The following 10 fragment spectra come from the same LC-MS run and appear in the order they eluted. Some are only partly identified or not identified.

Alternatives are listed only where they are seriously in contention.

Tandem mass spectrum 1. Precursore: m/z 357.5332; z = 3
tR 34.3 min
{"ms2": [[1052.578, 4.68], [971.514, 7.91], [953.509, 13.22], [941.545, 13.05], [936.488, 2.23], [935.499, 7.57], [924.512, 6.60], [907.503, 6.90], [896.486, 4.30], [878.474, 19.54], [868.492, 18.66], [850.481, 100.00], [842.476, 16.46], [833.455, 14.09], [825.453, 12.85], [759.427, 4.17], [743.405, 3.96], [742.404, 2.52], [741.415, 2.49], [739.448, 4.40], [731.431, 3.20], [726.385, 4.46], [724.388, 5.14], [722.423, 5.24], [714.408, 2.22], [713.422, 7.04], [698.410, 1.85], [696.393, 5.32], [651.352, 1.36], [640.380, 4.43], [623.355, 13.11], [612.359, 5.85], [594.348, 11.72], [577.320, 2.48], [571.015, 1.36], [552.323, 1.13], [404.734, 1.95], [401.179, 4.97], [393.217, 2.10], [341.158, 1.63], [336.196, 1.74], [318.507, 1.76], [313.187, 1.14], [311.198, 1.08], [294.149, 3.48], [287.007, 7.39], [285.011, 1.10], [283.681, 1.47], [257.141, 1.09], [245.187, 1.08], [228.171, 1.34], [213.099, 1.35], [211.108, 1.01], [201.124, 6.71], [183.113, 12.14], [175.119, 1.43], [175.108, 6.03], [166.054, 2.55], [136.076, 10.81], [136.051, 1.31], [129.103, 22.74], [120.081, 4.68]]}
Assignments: 175.108 y2; 842.476 y7; 941.545 y8; 612.359 b5; 759.427 b6; 896.486 b7; 953.509 b8; 825.453 y7-NH3; 924.512 y8-NH3; 211.108 b2-H2O; 594.348 b5-H2O; 741.415 b6-H2O; 742.404 b6-NH3; 878.474 b7-H2O; 935.499 b8-H2O; 936.488 b8-NH3; 201.124 a2; 731.431 a6; 868.492 a7; 120.081 imm. F
Putative peptide: EVARRFHGV, probability 98%
PTMs: none
Monoisotopic mass: 1069.5781 Da
Error: -0.3 ppm
Bond coverage: 6 of 8
From protein: Unconventional myosin-Id (MYO1D, O94832)
Neutral mass: 1069.578 Da
Residues the ladder does not order: A3-R5

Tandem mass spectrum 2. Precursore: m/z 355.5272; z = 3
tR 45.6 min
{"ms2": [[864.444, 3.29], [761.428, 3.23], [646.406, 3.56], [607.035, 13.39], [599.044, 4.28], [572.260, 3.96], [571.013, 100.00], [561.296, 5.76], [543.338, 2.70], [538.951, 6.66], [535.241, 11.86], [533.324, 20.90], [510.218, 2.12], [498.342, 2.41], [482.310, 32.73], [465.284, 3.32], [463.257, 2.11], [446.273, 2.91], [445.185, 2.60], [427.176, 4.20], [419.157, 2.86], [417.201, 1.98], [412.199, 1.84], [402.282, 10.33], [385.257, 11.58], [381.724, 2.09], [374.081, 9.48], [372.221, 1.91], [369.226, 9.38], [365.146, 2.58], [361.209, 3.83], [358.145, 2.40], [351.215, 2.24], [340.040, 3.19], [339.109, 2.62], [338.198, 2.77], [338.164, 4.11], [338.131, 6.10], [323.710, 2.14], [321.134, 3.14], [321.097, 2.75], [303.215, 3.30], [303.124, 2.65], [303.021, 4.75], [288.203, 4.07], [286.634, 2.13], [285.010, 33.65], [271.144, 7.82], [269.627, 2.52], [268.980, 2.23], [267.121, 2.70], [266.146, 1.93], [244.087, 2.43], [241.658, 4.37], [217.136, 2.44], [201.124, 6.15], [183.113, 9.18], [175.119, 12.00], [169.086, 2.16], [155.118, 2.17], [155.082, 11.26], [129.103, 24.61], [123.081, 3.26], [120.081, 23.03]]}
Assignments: 288.203 y2; 385.257 y3; 482.310 y4; 241.658 y4²⁺; 465.284 y4-NH3; 358.145 b3-NH3
Putative peptide: KMDAHPPRL, probability 90%
PTMs: none
Monoisotopic mass: 1063.5597 Da
Error: +0.1 ppm
Bond coverage: 3 of 8
Neutral mass: 1063.560 Da
Residues the ladder does not order: K1-H5, R8-L9

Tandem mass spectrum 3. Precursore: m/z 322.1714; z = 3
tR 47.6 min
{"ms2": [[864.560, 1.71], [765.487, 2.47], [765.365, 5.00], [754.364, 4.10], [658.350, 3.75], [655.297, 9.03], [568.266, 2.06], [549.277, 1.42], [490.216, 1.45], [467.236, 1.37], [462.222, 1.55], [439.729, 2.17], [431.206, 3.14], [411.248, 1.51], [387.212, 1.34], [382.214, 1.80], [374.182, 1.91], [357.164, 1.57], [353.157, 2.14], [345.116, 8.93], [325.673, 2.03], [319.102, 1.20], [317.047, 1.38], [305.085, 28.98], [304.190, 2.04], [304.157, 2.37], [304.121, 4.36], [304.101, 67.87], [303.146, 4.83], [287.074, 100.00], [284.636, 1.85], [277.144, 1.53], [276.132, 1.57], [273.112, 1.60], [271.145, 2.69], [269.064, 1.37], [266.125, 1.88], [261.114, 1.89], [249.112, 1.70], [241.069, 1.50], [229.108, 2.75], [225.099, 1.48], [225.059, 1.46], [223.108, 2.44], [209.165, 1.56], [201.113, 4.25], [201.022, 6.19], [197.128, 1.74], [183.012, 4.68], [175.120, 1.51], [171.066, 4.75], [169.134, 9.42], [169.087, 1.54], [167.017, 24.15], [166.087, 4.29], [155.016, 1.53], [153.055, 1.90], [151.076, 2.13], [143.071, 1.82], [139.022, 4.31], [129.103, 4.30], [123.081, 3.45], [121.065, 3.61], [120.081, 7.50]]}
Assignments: 166.087 y1; 303.146 y2; 374.182 y3; 431.206 y4; 568.266 y5; 284.636 y5²⁺; 655.297 y6; 754.364 y7; 120.081 imm. F
Putative peptide: LPVSHGAHF, probability 90%
PTMs: none
Monoisotopic mass: 963.4926 Da
Error: -0.3 ppm
Bond coverage: 7 of 8
From protein: Exportin-T (XPOT, O43592)
Neutral mass: 963.492 Da
Residues the ladder does not order: L1-P2

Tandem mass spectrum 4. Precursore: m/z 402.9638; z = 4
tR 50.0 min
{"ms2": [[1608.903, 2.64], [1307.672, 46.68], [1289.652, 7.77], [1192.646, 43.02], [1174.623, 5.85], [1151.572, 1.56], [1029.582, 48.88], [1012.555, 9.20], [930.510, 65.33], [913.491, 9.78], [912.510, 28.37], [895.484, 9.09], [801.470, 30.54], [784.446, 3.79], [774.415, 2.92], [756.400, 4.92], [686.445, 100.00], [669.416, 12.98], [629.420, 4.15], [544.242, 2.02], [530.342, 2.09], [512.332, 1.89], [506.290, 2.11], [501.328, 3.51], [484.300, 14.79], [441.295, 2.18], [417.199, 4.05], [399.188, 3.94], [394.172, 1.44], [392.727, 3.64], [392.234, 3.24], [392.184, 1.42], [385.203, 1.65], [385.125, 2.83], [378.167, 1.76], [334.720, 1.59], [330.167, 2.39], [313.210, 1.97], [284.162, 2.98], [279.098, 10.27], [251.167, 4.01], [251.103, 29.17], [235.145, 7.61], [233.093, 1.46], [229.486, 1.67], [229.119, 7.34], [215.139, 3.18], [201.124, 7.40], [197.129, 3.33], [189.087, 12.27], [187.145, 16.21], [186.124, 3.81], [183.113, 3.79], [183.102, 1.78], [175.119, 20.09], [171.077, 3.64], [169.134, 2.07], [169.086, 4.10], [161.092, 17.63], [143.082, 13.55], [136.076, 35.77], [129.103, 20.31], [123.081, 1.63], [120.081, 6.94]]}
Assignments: 175.119 y1; 501.328 y4; 251.167 y4²⁺; 629.420 y5; 686.445 y6; 229.486 y6³⁺; 801.470 y7; 930.510 y8; 1029.582 y9; 1192.646 y10; 1307.672 y11; 189.087 b2; 417.199 b4; 313.210 y2-H2O; 484.300 y4-NH3; 669.416 y6-NH3; 784.446 y7-NH3; 392.234 y7-H2O²⁺; 392.727 y7-NH3²⁺; 912.510 y8-H2O; 913.491 y8-NH3; 1012.555 y9-NH3; 506.290 y9-H2O²⁺; 1289.652 y11-H2O; 171.077 b2-H2O; 284.162 b3-H2O; 399.188 b4-H2O; 161.092 a2; 186.124 internal-GK; 187.145 internal-TI-CO; 197.129 internal-TI-H2O; 201.124 internal-ID-CO; 215.139 internal-TI; 229.119 internal-ID; 251.103 internal-DY-CO; 279.098 internal-DY; 330.167 internal-TID; 378.167 internal-DYV; 392.184 internal-IDY; 136.076 imm. Y
Putative peptide: STIDYVEDGKGIRR, probability 99%
PTMs: none
Monoisotopic mass: 1607.8267 Da
Error: -0.4 ppm
Bond coverage: 10 of 13
From protein: FERM domain-containing protein 8 (FRMD8, Q9BZ67)
Neutral mass: 1607.826 Da
Residues the ladder does not order: S1-T2, G11-R13

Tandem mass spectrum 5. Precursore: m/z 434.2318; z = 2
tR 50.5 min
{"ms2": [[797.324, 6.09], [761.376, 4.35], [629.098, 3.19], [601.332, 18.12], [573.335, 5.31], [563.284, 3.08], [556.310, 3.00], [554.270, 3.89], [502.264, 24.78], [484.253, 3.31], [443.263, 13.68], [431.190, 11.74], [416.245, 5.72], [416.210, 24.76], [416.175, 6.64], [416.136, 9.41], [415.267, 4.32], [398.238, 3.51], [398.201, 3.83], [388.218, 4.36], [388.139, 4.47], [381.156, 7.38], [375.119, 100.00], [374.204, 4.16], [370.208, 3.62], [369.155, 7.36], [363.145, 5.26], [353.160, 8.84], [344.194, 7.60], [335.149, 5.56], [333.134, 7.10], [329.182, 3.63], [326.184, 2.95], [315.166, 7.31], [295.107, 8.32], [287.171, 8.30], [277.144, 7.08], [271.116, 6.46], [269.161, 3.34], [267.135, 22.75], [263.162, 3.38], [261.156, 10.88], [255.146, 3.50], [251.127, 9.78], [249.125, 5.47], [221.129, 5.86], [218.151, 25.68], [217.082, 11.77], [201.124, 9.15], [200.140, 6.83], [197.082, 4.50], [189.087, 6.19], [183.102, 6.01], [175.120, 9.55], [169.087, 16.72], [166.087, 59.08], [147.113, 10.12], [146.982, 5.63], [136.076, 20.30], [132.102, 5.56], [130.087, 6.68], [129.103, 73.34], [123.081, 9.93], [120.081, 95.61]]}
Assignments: 166.087 y1; 267.135 y2; 287.171 b3; 374.204 b4; 502.264 b6; 601.332 b7; 249.125 y2-H2O; 563.284 y6-H2O; 269.161 b3-H2O; 484.253 b6-H2O; 573.335 a7; 315.166 internal-SGAV; 329.182 internal-GAVT; 344.194 internal-AKSG; 120.081 imm. F
Putative peptide: SAKSGAVTF, probability 90%
PTMs: none
Monoisotopic mass: 866.4498 Da
Error: -0.8 ppm
Bond coverage: 5 of 8
From protein: WD repeat and HMG-box DNA-binding protein 1 (WDHD1, O75717)
Neutral mass: 866.449 Da
Residues the ladder does not order: S1-K3, G5-A6

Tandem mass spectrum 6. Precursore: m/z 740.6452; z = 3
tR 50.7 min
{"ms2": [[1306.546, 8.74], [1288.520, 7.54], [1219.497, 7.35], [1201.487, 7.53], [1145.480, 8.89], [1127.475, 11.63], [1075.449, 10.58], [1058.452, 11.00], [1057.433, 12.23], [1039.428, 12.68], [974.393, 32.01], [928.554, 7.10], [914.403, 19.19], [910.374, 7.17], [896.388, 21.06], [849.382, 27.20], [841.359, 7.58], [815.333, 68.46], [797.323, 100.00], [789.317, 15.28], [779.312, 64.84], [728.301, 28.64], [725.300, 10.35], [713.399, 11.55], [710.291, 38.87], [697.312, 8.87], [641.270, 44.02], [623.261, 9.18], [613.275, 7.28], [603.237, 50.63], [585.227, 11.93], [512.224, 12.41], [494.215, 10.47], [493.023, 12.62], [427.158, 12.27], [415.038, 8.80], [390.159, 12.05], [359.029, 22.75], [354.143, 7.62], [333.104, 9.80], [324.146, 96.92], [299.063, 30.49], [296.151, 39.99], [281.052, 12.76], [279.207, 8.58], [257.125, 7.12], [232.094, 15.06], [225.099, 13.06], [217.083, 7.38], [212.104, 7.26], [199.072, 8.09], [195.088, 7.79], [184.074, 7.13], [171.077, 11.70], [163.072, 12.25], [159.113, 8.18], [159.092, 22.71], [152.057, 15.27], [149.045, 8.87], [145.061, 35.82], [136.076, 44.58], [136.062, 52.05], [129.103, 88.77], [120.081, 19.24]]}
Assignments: 163.072 y2; 603.237 y6; 789.317 y7; 974.393 y9; 1075.449 y10; 1219.497 y12; 1306.546 y13; 324.146 b2; 512.224 b4; 641.270 b5; 728.301 b6; 815.333 b7; 914.403 b8; 1058.452 b10; 1145.480 b11; 145.061 y2-H2O; 232.094 y3-H2O; 585.227 y6-H2O; 1057.433 y10-H2O; 1201.487 y12-H2O; 1288.520 y13-H2O; 494.215 b4-H2O; 623.261 b5-H2O; 710.291 b6-H2O; 797.323 b7-H2O; 896.388 b8-H2O; 1127.475 b11-H2O; 296.151 a2; 613.275 a5; 199.072 internal-SE-H2O; 217.083 internal-SE; 225.099 internal-HS; 354.143 internal-HSE; 159.092 imm. W
Putative peptide: HWTSESSVSGSTGQWHSESGS, probability 99%
PTMs: none
Monoisotopic mass: 2218.9152 Da
Error: -0.6 ppm
Bond coverage: 13 of 20
From protein: Fibrinogen alpha chain (FGA, P02671)
Neutral mass: 2218.914 Da
Residues the ladder does not order: H1-W2, T3-S4, G13-Q14, H16-S19, G20-S21

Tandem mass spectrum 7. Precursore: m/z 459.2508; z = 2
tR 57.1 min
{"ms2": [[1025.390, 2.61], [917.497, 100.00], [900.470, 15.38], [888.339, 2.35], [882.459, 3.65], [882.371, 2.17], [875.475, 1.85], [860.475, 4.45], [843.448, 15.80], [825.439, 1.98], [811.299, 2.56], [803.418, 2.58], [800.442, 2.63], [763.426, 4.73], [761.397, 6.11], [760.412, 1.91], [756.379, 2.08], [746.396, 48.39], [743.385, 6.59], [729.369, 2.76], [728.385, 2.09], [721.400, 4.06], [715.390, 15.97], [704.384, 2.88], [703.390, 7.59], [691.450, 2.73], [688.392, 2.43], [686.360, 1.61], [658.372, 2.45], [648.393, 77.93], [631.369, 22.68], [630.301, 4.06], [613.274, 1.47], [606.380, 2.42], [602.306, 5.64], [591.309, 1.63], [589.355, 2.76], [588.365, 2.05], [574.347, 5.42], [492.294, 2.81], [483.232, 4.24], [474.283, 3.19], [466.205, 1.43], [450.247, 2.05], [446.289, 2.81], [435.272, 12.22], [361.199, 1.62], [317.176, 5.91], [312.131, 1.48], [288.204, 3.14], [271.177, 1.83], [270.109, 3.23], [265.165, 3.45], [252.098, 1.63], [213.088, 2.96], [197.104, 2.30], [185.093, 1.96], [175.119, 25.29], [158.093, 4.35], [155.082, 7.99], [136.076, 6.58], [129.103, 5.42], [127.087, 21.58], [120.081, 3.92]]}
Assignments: 175.119 y1; 288.204 y2; 435.272 y3; 648.393 y5; 763.426 y6; 860.475 y7; 155.082 b2; 270.109 b3; 483.232 b5; 630.301 b6; 743.385 b7; 158.093 y1-NH3; 271.177 y2-NH3; 574.347 y4-NH3; 631.369 y5-NH3; 746.396 y6-NH3; 843.448 y7-NH3; 252.098 b3-H2O; 466.205 b5-NH3; 613.274 b6-NH3; 127.087 a2; 602.306 a6; 715.390 a7; 450.247 precursor-H2O²⁺; 917.497 precursor; 185.093 internal-PD-CO; 213.088 internal-PD; 361.199 internal-GRF; 474.283 internal-GRFL; 686.360 internal-PDGRFL; 120.081 imm. F
Putative peptide: GPDGRFLR, probability 99%
PTMs: none
Monoisotopic mass: 916.4879 Da
Error: -0.9 ppm
Bond coverage: 6 of 7
From protein: HLA class I histocompatibility antigen, alpha chain E (HLA-E, P13747)
Neutral mass: 916.487 Da
Residues the ladder does not order: G4-R5

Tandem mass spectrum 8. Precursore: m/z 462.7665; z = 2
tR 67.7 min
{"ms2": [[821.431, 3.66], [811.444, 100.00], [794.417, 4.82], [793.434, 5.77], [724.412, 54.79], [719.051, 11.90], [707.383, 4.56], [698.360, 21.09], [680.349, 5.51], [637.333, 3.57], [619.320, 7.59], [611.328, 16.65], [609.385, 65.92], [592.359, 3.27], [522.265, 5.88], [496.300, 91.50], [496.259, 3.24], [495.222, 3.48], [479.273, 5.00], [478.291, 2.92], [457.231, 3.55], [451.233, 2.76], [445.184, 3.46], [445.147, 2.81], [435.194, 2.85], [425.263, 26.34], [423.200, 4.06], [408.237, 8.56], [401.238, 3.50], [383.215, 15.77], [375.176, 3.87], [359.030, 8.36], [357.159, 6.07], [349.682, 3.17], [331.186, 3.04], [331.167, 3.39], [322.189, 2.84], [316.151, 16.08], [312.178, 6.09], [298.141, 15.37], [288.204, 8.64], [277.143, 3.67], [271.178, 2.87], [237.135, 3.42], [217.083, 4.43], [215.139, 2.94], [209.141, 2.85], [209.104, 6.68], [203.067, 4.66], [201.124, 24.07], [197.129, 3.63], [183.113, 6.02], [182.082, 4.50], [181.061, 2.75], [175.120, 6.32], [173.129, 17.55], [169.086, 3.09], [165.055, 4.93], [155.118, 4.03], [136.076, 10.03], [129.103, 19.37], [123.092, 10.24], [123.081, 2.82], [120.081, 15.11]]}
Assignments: 288.204 y2; 425.263 y3; 496.300 y4; 609.385 y5; 724.412 y6; 811.444 y7; 201.124 b2; 316.151 b3; 637.333 b6; 793.434 b7; 271.178 y2-NH3; 408.237 y3-NH3; 478.291 y4-H2O; 479.273 y4-NH3; 592.359 y5-NH3; 707.383 y6-NH3; 794.417 y7-NH3; 183.113 b2-H2O; 298.141 b3-H2O; 619.320 b6-H2O; 173.129 a2; 203.067 internal-SD; 209.104 internal-AH; 322.189 internal-IAH
Putative peptide: LSDIAHRI, probability 99%
PTMs: none
Monoisotopic mass: 923.5189 Da
Error: -0.5 ppm
Bond coverage: 7 of 7
From protein: Fructose-bisphosphate aldolase A (ALDOA, P04075)
Neutral mass: 923.518 Da
Residues the ladder does not order: none

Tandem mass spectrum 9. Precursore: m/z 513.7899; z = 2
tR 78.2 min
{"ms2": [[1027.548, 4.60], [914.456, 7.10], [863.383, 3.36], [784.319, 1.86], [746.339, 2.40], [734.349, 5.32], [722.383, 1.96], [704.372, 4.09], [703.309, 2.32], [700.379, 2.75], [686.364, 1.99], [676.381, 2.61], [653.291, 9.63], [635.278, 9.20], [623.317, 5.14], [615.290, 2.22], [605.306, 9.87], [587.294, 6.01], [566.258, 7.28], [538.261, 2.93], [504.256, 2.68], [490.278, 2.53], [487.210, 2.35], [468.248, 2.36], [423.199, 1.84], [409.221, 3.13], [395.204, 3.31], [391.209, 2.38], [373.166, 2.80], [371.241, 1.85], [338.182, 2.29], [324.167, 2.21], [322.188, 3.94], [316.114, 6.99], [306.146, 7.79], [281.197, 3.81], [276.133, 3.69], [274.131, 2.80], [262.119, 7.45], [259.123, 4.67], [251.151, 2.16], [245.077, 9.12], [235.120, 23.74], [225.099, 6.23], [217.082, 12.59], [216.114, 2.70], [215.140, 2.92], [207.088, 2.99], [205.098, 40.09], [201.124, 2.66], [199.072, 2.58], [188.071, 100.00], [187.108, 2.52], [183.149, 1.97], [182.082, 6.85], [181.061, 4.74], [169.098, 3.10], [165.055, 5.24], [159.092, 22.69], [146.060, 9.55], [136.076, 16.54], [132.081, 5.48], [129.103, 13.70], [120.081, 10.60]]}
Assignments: none made
Putative peptide: no reliable match
Neutral mass: 1025.565 Da

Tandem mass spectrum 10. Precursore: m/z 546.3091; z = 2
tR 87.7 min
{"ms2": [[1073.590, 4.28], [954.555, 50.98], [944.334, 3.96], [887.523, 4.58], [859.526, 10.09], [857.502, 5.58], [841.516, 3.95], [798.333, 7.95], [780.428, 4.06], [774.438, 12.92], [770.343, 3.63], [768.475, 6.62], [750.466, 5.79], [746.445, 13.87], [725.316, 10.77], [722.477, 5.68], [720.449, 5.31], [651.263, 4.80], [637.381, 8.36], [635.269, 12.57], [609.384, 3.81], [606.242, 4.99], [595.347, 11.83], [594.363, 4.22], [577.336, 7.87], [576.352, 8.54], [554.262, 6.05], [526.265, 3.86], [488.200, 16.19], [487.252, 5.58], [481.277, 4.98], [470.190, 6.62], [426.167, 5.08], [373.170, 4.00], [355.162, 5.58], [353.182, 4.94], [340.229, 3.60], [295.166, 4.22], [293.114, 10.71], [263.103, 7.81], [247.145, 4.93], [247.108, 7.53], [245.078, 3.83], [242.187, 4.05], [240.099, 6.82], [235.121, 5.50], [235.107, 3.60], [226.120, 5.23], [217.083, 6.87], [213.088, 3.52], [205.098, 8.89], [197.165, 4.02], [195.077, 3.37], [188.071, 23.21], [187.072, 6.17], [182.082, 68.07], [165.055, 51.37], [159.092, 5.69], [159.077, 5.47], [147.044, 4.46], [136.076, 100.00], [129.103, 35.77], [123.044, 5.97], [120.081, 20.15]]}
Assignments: 205.098 y1; 857.502 y8; 954.555 y9; 235.121 b2; 774.438 b8; 887.523 b9; 746.445 a8; 859.526 a9; 159.092 imm. W
Putative peptide: HPARLGAALW, probability 75%
Neutral mass: 1090.604 Da

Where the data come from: The biological source of the sample is Homo sapiens. Frozen tumor tissue homogenized in CHAPS lysis buffer; MHC I complexes immunoprecipitated with W6/32 antibody beads, acid-eluted, peptides desalted on C18 stage tips; label-free nanoLC-MS/MS (C18, positive mode) on Q Exactive HF or Orbitrap Exploris 480. The sample: material: lung tumor tissue; clinical group: non-small cell lung carcinoma; extract: MHC class I immunoprecipitation (W6/32), eluted peptides. Was there a digestion step? No, the peptides were measured without protease treatment.